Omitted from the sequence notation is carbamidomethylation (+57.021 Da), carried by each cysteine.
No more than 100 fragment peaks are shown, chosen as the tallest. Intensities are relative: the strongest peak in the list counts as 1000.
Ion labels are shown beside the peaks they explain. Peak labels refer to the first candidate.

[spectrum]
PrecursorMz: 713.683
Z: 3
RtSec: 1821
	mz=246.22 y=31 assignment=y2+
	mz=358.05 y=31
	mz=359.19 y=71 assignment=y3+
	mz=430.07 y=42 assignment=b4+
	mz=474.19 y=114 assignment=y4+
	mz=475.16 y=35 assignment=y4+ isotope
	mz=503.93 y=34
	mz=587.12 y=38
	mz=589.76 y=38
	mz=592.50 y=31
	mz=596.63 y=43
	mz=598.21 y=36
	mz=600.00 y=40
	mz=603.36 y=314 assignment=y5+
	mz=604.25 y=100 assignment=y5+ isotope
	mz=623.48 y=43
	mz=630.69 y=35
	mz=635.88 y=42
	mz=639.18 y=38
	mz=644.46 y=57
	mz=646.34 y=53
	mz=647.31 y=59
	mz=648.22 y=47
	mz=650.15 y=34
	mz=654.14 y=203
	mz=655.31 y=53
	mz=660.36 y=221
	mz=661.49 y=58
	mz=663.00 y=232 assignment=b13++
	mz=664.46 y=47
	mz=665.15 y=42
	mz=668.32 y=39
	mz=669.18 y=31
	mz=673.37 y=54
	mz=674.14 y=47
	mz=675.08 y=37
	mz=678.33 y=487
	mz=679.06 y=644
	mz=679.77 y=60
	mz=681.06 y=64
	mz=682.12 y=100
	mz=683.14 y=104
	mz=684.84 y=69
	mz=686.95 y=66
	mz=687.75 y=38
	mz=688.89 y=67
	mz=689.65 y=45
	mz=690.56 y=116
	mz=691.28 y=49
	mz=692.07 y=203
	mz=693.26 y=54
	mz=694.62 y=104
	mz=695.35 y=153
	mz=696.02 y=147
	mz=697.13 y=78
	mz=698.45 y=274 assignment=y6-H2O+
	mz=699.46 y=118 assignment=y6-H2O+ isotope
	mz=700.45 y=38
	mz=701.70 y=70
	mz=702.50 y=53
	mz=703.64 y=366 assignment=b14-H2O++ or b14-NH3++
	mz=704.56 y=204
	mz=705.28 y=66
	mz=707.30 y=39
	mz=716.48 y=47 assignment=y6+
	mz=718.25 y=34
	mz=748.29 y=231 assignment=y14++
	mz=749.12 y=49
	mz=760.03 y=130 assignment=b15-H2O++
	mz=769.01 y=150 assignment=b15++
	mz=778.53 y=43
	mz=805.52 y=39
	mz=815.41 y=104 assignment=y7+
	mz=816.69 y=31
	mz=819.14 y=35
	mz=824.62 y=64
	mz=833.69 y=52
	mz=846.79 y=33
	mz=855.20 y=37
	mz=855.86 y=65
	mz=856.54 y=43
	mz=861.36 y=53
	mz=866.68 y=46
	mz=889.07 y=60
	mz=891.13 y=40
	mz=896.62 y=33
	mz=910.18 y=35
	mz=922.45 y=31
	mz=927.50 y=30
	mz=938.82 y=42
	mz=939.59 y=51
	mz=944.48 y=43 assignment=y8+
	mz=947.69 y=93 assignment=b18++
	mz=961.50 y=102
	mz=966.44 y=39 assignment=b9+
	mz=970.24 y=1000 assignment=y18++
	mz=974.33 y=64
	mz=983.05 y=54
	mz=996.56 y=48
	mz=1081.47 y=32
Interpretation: TVNDTLGHQGGDEVLEDLAR
Reliability: confident
Modifications: none | Elemental formula: C88H143N27O35 | Monoisotopic mass: 2138.0240 Da | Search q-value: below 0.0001

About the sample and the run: This sample is of Eubacterium limosum origin. Recorded for this sample: strain: ATCC 8486; genome: CP019962.1; material: cells; treatment: gamma-butyrobetaine as growth substrate; dose: 50 mM; medium: defined anaerobic low salt medium. Protease for the digest: trypsin. Run on Orbitrap Fusion. Fragment m/z values are accurate only to about 0.5.